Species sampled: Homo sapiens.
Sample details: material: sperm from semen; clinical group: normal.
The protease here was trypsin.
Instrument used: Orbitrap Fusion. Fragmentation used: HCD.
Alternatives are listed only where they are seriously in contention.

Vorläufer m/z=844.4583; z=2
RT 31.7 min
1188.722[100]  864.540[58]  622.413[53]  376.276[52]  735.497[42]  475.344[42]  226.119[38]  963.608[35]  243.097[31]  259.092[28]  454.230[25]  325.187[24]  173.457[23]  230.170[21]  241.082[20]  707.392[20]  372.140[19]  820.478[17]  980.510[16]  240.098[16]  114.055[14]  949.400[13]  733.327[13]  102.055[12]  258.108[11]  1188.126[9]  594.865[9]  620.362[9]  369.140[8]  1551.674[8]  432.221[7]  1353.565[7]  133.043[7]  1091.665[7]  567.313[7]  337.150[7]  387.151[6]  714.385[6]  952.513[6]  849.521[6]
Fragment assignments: {"102.055": "Imm-E", "114.055": "b1", "226.119": "int(QP)", "230.170": "whole tag", "240.098": "int(EQ-H2O)", "241.082": "int(EE-H2O)", "243.097": "b2", "258.108": "int(EQ)", "259.092": "int(EE)", "325.187": "int(PQV)", "369.140": "int(EEQ-H2O)", "372.140": "b3", "376.276": "y1", "387.151": "int(EEQ)", "454.230": "int(PQVE)", "475.344": "y2", "567.313": "int(PQVEL)", "594.865": "y8++", "622.413": "y3", "714.385": "int(PQVELF)", "735.497": "y4", "864.540": "y5", "963.608": "y6", "1091.665": "y7", "1188.722": "y8"}
Call: [+42.0106]-AEEQPQVELFVK[+229.1629]
P(correct): 99%
Also possible: nothing close
Elemental formula: C74[13C]4H123N16[15N]O24 | Precursor mass error: -0.6 ppm | Intensity explained: 80% | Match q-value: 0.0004 | Measured neutral mass: 1686.902 Da